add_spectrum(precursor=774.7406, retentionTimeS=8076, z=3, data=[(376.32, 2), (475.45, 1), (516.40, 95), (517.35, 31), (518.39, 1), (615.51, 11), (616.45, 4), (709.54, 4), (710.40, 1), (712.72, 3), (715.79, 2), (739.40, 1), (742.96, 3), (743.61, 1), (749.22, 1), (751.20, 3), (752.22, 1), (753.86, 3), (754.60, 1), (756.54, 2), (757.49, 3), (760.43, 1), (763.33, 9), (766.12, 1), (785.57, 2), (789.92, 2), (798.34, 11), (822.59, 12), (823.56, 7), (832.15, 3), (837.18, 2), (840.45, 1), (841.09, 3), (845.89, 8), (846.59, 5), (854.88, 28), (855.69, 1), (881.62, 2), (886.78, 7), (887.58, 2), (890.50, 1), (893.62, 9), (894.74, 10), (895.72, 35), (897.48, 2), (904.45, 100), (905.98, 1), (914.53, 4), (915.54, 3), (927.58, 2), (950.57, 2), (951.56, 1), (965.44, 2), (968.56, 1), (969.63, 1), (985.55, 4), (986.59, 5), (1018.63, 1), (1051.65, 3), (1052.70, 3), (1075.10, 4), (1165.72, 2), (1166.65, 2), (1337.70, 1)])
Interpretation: (tmt)-ATGSYIAGTNGNSNGLVPMLR
Match confidence: very high
Mods: a TMT 6/10/11-plex tag on the N-terminus; Elemental formula: C96[13C]4H165N28[15N]O32S; Mass error: -0.0 ppm; Explained intensity: 71%; Cleavages seen: 11 of 20; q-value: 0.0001; From protein: Ribonucleoside-diphosphate reductase large subunit (RRM1, P23921); Species: Homo sapiens; Residues the ladder does not order: A1-Y5, G8-T9, G11-N12, P18-R21
Marked peaks: y_4 at 516.40 | y_4 M+1 at 517.35 | y_5 at 615.51 | y_5 M+1 at 616.45 | b_5 at 709.54 | b_5 M+1 at 710.40 | b_13++ at 712.72 | y_15++ at 751.20 | y_7 at 785.57 | b_15++ at 798.34 | b_6 at 822.59 | b_6 M+1 at 823.56 | b_16-H2O++ or b_16-NH3++ at 845.89 | b_16++ at 854.88 | b_7 at 893.62 | b_17++ at 904.45 | y_9 at 986.59 | b_9 at 1051.65 | b_10 at 1165.72 | b_10 M+1 at 1166.65

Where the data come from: The sample analysed here came from Homo sapiens. Recorded for this sample: run type: fraction series; strain: Jurkat; material: cells; health: T-cell acute lymphoblastic leukemia cell line; time: 4 hours; tmt channels: vehicle (DMSO) x3, ALV1 1 µM, ALV2 1 µM; fraction: 12. The sample was digested using trypsin. Fragmentation was carried out by CID, with Orbitrap Fusion Lumos as the instrument. MS2 resolution: low (0.5 m/z tolerance).